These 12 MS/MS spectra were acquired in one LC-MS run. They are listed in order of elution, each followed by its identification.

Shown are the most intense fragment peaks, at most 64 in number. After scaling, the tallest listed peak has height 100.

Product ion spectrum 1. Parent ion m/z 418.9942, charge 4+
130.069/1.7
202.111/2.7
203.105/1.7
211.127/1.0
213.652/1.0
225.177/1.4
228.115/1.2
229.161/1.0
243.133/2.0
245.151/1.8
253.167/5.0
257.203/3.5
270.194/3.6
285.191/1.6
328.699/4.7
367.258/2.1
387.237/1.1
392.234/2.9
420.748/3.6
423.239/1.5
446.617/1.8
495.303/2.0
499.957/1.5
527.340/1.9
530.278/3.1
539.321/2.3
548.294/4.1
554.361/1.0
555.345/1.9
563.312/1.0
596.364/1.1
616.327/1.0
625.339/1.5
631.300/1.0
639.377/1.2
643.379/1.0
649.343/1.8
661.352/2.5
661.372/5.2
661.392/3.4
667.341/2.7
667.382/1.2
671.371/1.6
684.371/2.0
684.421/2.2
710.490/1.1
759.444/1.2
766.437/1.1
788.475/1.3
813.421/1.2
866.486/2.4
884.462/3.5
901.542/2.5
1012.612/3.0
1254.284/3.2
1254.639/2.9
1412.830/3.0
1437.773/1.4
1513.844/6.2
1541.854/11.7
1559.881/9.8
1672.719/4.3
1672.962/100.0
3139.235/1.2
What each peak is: 548.294 is y4+; 661.372 is y5+ +L; 495.303 is y8++ +VTK; 270.194 is b2+ +RL; 213.652 is b3++ +R; 555.345 is b4+ +E; 684.371 is b5+ +E; 392.234 is b6++ +V; 884.462 is b7+ +T; 1012.612 is b8+ +K; 1412.830 is b11+ +LRM; 1541.854 is b12+ +E; 243.133 is y2-H2O+; 530.278 is y4-H2O+; 643.379 is y5-H2O+; 253.167 is b2-NH3+; 667.341 is b5-NH3+; 766.437 is b6-NH3+; 866.486 is b7-H2O+; 554.361 is b9-H2O++; 527.340 is a4+; 1672.962 is prec+
Proposed peptide: RLREEVTKLRMEL 99%
Elemental formula: C71H129N23O21S | Intensity explained: 64% | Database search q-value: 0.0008 | Protein match: Low affinity immunoglobulin epsilon Fc receptor (FCER2, P06734) | Neutral mass: 1671.948 Da

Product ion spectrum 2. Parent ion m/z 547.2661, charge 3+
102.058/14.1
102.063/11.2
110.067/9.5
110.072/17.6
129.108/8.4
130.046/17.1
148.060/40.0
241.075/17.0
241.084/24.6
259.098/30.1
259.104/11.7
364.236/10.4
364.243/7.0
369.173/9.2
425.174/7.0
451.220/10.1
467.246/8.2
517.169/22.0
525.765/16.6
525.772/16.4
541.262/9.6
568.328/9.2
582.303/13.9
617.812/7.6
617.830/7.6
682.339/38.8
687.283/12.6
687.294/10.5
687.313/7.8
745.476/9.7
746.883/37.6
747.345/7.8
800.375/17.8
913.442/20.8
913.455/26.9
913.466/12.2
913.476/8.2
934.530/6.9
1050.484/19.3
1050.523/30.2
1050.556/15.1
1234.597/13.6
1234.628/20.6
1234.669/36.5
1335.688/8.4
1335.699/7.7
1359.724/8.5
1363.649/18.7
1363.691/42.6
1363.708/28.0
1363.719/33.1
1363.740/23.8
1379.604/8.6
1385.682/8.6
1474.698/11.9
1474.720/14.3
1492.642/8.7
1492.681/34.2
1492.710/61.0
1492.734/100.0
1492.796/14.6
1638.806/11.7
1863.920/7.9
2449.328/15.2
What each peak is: 148.060 is y1+ +E; 687.294 is b6+; 800.375 is b7+ +I; 913.466 is b8+ +I; 1050.523 is b9+ +H; 525.765 is b9++; 582.303 is b10++ +I; 1234.628 is b11+ +A; 617.830 is b11++; 1363.691 is b12+ +E; 682.339 is b12++; 1492.734 is b13+ +E; 746.883 is b13++; 130.046 is y1-H2O+; 259.098 is y2-H2O+; 1474.720 is b13-H2O+; 1335.688 is a12+; 541.262 is prec-H2O+++; 364.236 is int IIH; 102.058 is immonium E; 110.072 is immonium H
Proposed peptide: GNEKEEIIHIAEEE 99%
Elemental formula: C69H110N18O28 | Intensity explained: 43% | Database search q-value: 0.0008 | Protein match: Next to BRCA1 gene 1 protein (NBR1, Q14596) | Neutral mass: 1638.776 Da

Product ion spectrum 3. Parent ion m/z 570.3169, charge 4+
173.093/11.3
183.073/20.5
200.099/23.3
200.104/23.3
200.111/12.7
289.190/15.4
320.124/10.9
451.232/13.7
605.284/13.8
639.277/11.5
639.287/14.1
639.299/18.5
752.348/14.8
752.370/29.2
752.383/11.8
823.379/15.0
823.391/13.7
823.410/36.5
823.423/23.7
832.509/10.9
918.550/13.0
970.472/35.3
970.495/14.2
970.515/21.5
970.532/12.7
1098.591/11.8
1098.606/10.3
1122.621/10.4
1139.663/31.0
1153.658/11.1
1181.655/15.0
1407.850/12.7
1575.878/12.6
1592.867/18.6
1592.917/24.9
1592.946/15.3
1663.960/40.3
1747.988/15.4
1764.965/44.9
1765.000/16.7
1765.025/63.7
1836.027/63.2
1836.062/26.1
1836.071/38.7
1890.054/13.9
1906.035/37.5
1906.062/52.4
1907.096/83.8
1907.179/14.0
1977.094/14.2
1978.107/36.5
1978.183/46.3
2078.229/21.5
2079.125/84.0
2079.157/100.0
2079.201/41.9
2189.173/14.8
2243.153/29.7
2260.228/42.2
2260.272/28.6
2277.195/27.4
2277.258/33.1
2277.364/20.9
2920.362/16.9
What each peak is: 320.124 is y2+ +WD; 639.287 is y4+ +YR; 752.370 is y5+ +I; 823.410 is y6+ +A; 970.472 is y7+ +F; 1098.591 is y8+ +K; 1592.917 is y12+; 1663.960 is y13+ +A; 1765.000 is y14+ +T; 1836.027 is y15+ +A; 1907.096 is y16+ +A; 1978.107 is y17+ +A; 2079.157 is y18+ +T; 200.104 is b2+ +AQ; 1575.878 is y12-NH3+; 1747.988 is y14-NH3+; 1890.054 is y16-NH3+; 2189.173 is y19-H2O+; 183.073 is b2-NH3+
Proposed peptide: AQTAAATAPRIKKFAIYRWD 99%
Elemental formula: C105H164N30O27 | Intensity explained: 36% | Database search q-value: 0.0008 | Protein match: Succinate dehydrogenase [ubiquinone] iron-sulfur subunit, mitochondrial (SDHB, P21912) | Neutral mass: 2277.238 Da

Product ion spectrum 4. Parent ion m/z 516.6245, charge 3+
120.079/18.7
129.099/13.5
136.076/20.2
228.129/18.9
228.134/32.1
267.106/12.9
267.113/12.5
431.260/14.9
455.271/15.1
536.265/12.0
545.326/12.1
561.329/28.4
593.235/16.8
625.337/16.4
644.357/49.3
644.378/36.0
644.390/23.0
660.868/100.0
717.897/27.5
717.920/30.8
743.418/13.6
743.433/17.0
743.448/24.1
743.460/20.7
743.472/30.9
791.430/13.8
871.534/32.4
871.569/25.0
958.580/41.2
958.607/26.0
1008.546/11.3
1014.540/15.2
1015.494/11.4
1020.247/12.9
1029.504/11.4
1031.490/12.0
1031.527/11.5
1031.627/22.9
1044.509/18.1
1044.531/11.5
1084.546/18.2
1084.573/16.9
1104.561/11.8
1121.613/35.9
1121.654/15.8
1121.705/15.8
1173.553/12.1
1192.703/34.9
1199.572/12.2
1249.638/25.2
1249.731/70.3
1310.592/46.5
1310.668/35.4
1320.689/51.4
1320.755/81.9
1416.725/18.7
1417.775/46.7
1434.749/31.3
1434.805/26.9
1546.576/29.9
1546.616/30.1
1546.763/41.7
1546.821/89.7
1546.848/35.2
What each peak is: 545.326 is y4+; 644.378 is y5+ +V; 743.448 is y6+ +V; 871.534 is y7+ +K; 958.580 is y8+ +S; 1121.613 is y9+ +Y; 561.329 is y9++; 1192.703 is y10+ +A; 1249.731 is y11+ +G; 625.337 is y11++; 1320.755 is y12+ +A; 660.868 is y12++; 1434.749 is y13+ +N; 717.897 is y13++; 228.134 is b2+ +LN; 1416.725 is b13+; 1104.561 is y9-NH3+; 1417.775 is y13-NH3+; 136.076 is immonium Y
Proposed peptide: LNAGAYSKVVQERL 99%
Elemental formula: C68H114N20O21 | Intensity explained: 41% | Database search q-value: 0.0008 | Protein match: Palmitoyl-protein thioesterase 1 (PPT1, P50897) | Neutral mass: 1546.852 Da

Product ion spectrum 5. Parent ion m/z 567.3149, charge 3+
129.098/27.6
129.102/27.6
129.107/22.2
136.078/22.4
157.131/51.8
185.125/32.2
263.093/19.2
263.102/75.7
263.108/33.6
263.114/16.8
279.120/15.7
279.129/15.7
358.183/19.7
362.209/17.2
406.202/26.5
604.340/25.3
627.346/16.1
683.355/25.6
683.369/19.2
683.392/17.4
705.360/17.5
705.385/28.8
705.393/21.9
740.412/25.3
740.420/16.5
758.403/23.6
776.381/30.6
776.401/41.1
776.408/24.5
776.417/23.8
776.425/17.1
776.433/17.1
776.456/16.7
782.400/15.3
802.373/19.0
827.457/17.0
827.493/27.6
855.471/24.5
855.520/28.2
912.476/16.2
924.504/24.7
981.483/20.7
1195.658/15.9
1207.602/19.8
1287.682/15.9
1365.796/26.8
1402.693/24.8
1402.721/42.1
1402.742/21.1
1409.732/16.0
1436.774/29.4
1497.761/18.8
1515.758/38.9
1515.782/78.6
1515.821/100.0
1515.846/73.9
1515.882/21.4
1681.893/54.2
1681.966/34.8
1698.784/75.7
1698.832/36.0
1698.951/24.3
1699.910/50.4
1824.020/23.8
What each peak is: 362.209 is y3+ +SQK; 604.340 is y5+ +LE; 705.385 is y6+ +T; 776.417 is y7+ +A; 1287.682 is y11+; 1402.721 is y12+ +D; 1515.821 is y13+ +I; 758.403 is y13++; 185.125 is b2+ +AL; 683.392 is b6+; 924.504 is b8+ +IQ; 129.102 is y1-H2O+; 1497.761 is y13-H2O+; 157.131 is a2+
Proposed peptide: ALIDRNIQATLESQK 99%
Elemental formula: C72H126N22O25 | Intensity explained: 24% | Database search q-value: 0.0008 | Protein match: Tumor necrosis factor alpha-induced protein 3 (TNFAIP3, P21580) | Neutral mass: 1698.923 Da

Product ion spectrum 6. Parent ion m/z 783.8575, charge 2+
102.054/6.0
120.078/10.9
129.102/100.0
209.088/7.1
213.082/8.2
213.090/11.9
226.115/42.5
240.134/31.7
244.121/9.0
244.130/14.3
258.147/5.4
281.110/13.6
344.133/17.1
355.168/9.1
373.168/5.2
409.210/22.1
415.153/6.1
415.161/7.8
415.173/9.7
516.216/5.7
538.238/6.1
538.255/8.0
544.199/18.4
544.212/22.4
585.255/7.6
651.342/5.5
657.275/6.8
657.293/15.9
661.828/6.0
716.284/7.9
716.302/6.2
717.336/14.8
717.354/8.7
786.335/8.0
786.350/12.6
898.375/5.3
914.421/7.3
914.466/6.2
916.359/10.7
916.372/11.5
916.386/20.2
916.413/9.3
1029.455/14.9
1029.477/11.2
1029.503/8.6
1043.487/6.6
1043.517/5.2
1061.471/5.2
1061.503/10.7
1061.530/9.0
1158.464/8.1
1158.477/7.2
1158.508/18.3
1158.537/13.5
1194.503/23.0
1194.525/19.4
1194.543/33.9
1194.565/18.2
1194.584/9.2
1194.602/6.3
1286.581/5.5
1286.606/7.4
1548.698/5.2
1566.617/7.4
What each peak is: 281.110 is y2+ +FD; 409.210 is y3+ +K; 538.255 is y4+ +E; 651.342 is y5+ +I; 1194.543 is y10+; 661.828 is y11++ +K; 373.168 is b3+ +(+42.01)-SDK; 585.255 is b5+ +PD; 716.284 is b6+ +M; 916.372 is b8+ +AE; 1029.455 is b9+ +I; 1158.508 is b10+ +E; 1286.581 is b11+ +K; 717.336 is b12++ +F; 355.168 is b3-H2O+; 898.375 is b8-H2O+; 102.054 is a1+; 344.133 is int PDM; 415.161 is int PDMA; 544.212 is int PDMAE; 657.293 is int PDMAEI; 120.078 is immonium F
Proposed peptide: (+42.01)-SDKPDMAEIEKFD 99%
Elemental formula: C67H103N15O26S | Intensity explained: 33% | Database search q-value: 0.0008 | Protein match: Thymosin beta-4 (TMSB4X, P62328) | Neutral mass: 1565.700 Da

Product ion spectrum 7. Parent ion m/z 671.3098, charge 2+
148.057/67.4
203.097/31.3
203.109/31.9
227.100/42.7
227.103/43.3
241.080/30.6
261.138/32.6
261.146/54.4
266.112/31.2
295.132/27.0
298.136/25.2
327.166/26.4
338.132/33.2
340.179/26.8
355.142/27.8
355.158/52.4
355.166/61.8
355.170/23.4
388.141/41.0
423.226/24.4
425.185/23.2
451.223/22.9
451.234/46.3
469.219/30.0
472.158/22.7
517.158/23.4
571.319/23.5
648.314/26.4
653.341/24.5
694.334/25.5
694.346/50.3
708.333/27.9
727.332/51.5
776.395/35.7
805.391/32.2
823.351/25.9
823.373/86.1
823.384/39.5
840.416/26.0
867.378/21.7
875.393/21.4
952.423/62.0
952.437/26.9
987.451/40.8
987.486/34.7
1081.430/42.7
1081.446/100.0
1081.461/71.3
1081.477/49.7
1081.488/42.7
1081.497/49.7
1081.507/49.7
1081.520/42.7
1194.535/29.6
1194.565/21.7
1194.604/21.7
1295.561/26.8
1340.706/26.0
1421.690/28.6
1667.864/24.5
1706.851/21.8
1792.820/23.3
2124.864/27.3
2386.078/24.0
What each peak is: 148.057 is y1+ +E; 261.146 is y2+ +L; 987.451 is y8+; 355.158 is b4+; 694.346 is b7+ +PEL; 823.384 is b8+ +E; 952.423 is b9+ +E; 1081.461 is b10+ +E; 1194.565 is b11+ +L; 805.391 is b8-H2O+; 327.166 is a4+; 298.136 is int PAE; 388.141 is int EEE
Proposed peptide: GPAEPELEEELE 99%
Elemental formula: C57H88N12O25 | Intensity explained: 25% | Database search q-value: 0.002 | Protein match: Tumor necrosis factor receptor superfamily member 8 (TNFRSF8, P28908) | Neutral mass: 1340.605 Da

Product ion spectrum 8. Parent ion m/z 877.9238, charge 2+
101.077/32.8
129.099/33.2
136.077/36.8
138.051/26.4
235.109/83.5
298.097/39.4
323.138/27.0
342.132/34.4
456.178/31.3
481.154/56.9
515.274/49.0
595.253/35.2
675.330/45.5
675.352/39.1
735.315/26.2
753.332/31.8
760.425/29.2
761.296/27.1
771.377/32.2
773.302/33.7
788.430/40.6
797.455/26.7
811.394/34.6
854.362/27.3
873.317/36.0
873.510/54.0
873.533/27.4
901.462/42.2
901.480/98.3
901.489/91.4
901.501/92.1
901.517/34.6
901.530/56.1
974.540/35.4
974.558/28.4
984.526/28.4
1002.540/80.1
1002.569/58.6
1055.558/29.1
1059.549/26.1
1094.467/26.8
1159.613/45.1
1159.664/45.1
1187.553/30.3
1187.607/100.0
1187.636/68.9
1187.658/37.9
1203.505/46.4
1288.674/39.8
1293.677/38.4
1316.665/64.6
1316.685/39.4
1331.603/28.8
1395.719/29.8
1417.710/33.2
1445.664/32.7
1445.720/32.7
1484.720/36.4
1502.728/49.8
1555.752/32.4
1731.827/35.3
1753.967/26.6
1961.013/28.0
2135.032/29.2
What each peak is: 753.332 is y7+; 854.362 is y8+ +T; 675.330 is b6+; 788.430 is b7+ +I; 901.489 is b8+ +I; 1002.540 is b9+ +T; 1059.549 is b10+ +G; 1187.607 is b11+ +Q; 1316.665 is b12+ +E; 1445.720 is b13+ +E; 1502.728 is b14+ +G; 735.315 is y7-H2O+; 811.394 is y15-H2O++; 771.377 is b7-NH3+; 984.526 is b9-H2O+; 1484.720 is b14-H2O+; 1555.752 is b15-H2O+; 235.109 is a2+; 873.510 is a8+; 974.540 is a9+; 1159.613 is a11+; 1288.674 is a12+; 1417.710 is a13+; 136.077 is immonium Y
Proposed peptide: DFQGARIITGQEEGAY 99%
Elemental formula: C76H115N21O27 | Intensity explained: 41% | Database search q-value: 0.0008 | Protein match: Ectonucleoside triphosphate diphosphohydrolase 1 (ENTPD1, P49961) | Neutral mass: 1753.833 Da

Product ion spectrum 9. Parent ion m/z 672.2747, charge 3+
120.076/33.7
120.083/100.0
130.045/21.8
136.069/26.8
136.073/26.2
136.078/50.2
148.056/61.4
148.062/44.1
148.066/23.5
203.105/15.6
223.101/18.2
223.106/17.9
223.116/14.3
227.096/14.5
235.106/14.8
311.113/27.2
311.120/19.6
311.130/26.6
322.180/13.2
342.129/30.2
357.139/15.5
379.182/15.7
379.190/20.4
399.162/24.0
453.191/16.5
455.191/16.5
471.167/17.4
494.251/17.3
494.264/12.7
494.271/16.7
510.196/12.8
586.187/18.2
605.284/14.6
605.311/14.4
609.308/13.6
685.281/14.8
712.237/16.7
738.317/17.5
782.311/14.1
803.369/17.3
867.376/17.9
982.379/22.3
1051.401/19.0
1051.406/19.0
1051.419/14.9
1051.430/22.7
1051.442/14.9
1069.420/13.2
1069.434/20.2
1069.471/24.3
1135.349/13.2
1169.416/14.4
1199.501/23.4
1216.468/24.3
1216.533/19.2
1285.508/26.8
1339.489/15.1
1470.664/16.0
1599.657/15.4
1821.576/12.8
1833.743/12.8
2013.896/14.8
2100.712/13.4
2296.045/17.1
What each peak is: 148.062 is y1+ +E; 311.120 is y2+ +Y; 227.096 is b2+ +EP; 494.264 is b5+ +LGP; 738.317 is b7+ +ED; 867.376 is b8+ +E; 982.379 is b9+ +D; 1069.434 is b10+ +S; 1216.468 is b11+ +F; 130.045 is y1-H2O+; 782.311 is y7-NH3+; 322.180 is b3-H2O+; 379.190 is b4-H2O+; 605.284 is b6-H2O+; 1051.419 is b10-H2O+; 1285.508 is b12-H2O+; 1599.657 is b15-H2O+; 342.129 is int PED; 471.167 is int PEDE; 494.251 is int PLGPE; 586.187 is int PEDED; 120.083 is immonium F; 136.078 is immonium Y
Proposed peptide: EPLGPEDEDSFSNAESYE 99%
Elemental formula: C85H119N19O38 | Intensity explained: 42% | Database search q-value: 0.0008 | Protein match: B-lymphocyte antigen CD19 (CD19, P15391) | Neutral mass: 2013.802 Da

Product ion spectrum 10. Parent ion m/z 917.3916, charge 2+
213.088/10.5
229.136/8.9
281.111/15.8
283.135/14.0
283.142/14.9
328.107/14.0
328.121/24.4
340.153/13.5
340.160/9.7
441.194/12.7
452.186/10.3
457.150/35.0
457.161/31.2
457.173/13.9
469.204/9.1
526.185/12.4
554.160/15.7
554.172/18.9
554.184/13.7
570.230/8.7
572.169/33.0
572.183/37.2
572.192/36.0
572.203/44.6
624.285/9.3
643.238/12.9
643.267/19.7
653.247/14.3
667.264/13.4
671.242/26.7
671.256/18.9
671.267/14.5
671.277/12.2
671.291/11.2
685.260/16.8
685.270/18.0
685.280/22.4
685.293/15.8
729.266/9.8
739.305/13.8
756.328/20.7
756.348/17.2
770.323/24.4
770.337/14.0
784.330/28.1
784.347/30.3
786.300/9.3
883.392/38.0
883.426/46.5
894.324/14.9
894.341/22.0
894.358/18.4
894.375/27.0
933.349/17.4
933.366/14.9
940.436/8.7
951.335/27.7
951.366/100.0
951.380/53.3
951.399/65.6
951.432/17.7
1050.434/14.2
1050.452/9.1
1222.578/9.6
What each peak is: 281.111 is y2+ +DF; 894.341 is y8+; 951.366 is y9+ +G; 1050.434 is y10+ +V; 441.194 is b4+; 570.230 is b5+ +E; 685.270 is b6+ +D; 784.330 is b7+ +V; 883.392 is b8+ +V; 940.436 is b9+ +G; 1222.578 is b12+ +PGQ; 933.366 is y9-H2O+; 667.264 is b6-H2O+; 756.328 is a7+; 283.135 is int PGQ; 328.107 is int PDD; 340.160 is int GPGQ; 457.150 is int PDDE; 572.183 is int PDDED; 671.242 is int PDDEDV
Proposed peptide: LPDDEDVVGPGQESDDF 99%
Elemental formula: C77H112N18O34 | Intensity explained: 34% | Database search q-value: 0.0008 | Protein match: Syndecan-4 (SDC4, P31431) | Neutral mass: 1832.769 Da

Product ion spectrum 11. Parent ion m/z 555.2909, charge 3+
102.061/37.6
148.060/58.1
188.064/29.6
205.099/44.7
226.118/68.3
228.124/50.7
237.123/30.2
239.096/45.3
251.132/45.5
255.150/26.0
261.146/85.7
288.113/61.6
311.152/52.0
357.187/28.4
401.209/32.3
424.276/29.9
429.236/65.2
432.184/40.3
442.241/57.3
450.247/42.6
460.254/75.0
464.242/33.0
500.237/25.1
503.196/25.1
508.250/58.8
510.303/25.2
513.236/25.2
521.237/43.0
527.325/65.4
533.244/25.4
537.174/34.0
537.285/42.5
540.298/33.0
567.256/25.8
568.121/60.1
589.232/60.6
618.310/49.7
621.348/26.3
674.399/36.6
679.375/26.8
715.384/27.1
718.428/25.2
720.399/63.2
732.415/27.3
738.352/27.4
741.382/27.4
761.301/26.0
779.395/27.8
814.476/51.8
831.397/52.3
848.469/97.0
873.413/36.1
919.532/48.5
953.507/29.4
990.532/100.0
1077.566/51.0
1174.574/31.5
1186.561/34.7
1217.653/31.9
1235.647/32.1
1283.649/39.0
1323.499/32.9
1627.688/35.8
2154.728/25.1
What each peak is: 148.060 is y1+ +E; 261.146 is y2+ +L; 429.236 is y4+ +PA; 508.250 is b5+; 621.348 is b6+ +I; 720.399 is b7+ +V; 848.469 is b8+ +Q; 919.532 is b9+ +A; 990.532 is b10+ +A; 1077.566 is b11+ +S; 1235.647 is b13+ +SA; 1217.653 is b13-H2O+; 255.150 is a3+
Proposed peptide: NPAPQIVQAASSAPALE 90%
Elemental formula: C72H118N20O25 | Intensity explained: 27% | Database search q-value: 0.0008 | Protein match: NEDD4 family-interacting protein 2 (NDFIP2, Q9NV92) | Neutral mass: 1662.851 Da

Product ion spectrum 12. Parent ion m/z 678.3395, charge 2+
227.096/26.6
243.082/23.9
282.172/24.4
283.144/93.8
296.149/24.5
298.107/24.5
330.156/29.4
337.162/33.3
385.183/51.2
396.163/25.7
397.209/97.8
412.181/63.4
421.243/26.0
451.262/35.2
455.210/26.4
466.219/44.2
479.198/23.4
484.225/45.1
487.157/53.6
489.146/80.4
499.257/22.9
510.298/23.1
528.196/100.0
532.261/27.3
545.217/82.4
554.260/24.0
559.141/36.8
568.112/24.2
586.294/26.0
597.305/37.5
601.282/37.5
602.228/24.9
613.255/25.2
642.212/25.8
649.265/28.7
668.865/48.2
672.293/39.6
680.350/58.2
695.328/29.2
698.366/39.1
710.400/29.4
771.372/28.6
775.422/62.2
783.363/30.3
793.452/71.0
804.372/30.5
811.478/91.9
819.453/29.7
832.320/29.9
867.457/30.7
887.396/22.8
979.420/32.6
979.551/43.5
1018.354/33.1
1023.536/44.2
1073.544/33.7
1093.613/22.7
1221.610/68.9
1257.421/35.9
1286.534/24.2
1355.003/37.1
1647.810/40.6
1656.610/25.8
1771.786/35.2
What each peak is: 545.217 is y5+; 282.172 is b3+ +IPA; 510.298 is b5+ +LD; 597.305 is b6+ +S; 710.400 is b7+ +L; 811.478 is b8+ +T; 979.551 is b10+ +PA; 1093.613 is b11+ +N; 528.196 is y5-NH3+; 793.452 is b8-H2O+; 283.144 is int PAN; 397.209 is int PALD; 412.181 is int PANE
Proposed peptide: IPALDSLTPANED 99%
Elemental formula: C58H94N14O23 | Intensity explained: 31% | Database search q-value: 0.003 | Protein match: 60 kDa heat shock protein, mitochondrial (HSPD1, P10809) | Neutral mass: 1354.664 Da

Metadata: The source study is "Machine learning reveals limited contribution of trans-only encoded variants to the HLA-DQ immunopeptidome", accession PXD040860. The origin of the sample is Homo sapiens. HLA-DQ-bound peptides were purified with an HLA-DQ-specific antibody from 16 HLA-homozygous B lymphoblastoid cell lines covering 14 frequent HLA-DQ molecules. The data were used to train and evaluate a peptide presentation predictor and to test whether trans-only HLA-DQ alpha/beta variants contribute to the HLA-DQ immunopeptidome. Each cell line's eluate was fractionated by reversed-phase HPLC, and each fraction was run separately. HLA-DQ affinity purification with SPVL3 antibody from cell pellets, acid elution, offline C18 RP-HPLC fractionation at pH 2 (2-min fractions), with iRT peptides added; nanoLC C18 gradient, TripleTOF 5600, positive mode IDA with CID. Sample conditions: run type: fraction series; strain: IHW09031; material: HLA-homozygous B lymphoblastoid cells; medium: RPMI with 15% fetal bovine serum and sodium pyruvate; extract: HLA-DQ-bound peptides (SPVL3 antibody affinity eluate); fraction: RP-HPLC fraction 21. Keep in mind that nobody digested this sample with a protease before measuring it. Measurements were performed with TripleTOF 5600 as the instrument.